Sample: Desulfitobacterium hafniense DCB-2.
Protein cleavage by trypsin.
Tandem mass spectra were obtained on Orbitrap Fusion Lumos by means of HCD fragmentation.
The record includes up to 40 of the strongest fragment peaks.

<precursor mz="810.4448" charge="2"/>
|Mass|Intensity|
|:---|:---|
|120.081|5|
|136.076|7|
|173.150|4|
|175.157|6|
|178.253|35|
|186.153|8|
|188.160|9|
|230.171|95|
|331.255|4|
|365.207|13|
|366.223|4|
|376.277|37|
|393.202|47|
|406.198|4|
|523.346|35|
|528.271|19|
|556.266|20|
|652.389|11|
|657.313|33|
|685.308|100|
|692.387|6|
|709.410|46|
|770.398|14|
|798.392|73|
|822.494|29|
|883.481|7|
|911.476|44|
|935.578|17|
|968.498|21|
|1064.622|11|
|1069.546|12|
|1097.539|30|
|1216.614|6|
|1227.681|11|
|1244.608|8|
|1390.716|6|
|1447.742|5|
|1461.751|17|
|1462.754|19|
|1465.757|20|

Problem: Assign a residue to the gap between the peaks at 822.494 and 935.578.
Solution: Here the gap is 113.084, a match for leucine or isoleucine (L/I) with its residue mass of 113.084.

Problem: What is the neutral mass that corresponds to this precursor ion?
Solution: 1618.875 Da, found by subtracting 1.00728 from the m/z and multiplying the difference by 2.

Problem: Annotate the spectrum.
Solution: y1 376.28 | y2 523.35 | y3 652.39 | y4 709.41 | y5 822.49 | y6 935.58 | y7 1064.62 | y8 1227.68 | b1 393.20 | b2 556.27 | b3 685.31 | b4 798.39 | b5 911.48 | b6 968.50 | b7 1097.54 | b8 1244.61 | y4-NH3 692.39 | a1 365.21 | a2 528.27 | a3 657.31 | a4 770.40 | a5 883.48 | a7 1069.55 | a8 1216.61 | int YEL 406.20 | Imm-F 120.08 | Imm-Y 136.08 | cleaved tag 230.17

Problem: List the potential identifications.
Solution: (+229.16)-M(+31.99)YELLGEFK(+229.16) (90%)